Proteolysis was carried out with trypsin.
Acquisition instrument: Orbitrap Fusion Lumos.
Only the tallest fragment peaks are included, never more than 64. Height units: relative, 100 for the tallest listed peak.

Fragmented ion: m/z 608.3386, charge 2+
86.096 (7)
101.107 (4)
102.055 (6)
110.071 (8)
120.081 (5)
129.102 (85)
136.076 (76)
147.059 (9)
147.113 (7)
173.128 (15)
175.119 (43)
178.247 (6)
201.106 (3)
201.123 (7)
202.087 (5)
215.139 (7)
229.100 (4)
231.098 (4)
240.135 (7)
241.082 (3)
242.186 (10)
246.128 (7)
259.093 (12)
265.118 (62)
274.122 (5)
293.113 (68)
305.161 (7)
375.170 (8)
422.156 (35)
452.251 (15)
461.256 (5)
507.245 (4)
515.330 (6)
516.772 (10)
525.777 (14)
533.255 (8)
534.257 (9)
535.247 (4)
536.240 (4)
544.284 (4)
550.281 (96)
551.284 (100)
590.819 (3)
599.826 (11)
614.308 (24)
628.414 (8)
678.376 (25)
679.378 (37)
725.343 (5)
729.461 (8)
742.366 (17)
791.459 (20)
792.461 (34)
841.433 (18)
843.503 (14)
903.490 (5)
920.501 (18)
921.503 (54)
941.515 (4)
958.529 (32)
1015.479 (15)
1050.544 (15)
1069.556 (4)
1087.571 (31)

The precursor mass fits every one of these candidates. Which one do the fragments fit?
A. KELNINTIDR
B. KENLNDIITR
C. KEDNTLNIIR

Answer: C
Matched b and y ions per candidate: 4 for A, 4 for B and 8 for C.

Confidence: 0.99
Peak assignments:
| m/z | ion |
|---|---|
| 86.10 | imm. L/I |
| 101.11 | a(1) |
| 102.06 | imm. E |
| 175.12 | y(1) |
| 240.14 | b(2)-H2O |
| 515.33 | y(4) |
| 544.28 | y(9)^2 |
| 599.83 | p-NH3^2 |
| 628.41 | y(5) |
| 729.46 | y(6) |
| 843.50 | y(7) |
| 958.53 | y(8) |
| 1069.56 | y(9)-H2O |
| 1087.57 | y(9) |